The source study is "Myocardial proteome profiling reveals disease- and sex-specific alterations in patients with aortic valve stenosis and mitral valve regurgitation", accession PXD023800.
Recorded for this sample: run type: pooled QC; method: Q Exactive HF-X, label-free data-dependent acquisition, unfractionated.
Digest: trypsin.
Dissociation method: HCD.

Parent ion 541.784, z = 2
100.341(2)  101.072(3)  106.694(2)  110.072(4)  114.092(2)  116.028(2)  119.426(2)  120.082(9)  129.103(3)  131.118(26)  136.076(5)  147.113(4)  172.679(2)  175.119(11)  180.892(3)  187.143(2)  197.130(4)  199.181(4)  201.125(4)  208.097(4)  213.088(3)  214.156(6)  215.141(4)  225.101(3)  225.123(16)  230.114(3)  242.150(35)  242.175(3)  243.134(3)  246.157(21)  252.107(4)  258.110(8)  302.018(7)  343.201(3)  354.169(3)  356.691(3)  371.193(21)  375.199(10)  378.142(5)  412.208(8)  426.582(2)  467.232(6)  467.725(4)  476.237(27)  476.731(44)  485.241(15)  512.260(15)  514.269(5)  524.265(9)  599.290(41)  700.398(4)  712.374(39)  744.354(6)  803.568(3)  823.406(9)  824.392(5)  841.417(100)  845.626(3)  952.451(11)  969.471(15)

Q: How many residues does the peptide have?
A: Residues: 9.

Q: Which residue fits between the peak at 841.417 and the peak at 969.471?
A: A residue mass of 128.059, that of glutamine (Q), matches the observed gap of 128.054.

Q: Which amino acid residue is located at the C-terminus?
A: Arginine, symbol R.

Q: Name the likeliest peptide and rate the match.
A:
1. IQELSHEAR (99%)

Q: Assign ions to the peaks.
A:
101.072	imm. Q
110.072	imm. H
175.119	y1
201.125	int LS
214.156	a2
215.141	int EL-CO
225.101	int SH
225.123	b2-NH3
230.114	int QE-CO
242.150	b2
243.134	int EL
246.157	y2
258.110	int QE
343.201	a3
354.169	b3-NH3
356.691	y6 2+
371.193	b3
375.199	y3
412.208	y7-H2O 2+
476.237	y8-H2O 2+
476.731	y8-NH3 2+
485.241	y8 2+
512.260	y4
599.290	y5
712.374	y6
823.406	y7-H2O
824.392	y7-NH3
841.417	y7
952.451	y8-NH3
969.471	y8

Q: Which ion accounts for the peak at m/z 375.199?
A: At m/z 375.199 the ion is y3, which denotes the last 3 residues (EAR), charge 1+.

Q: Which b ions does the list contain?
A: b2 and b3.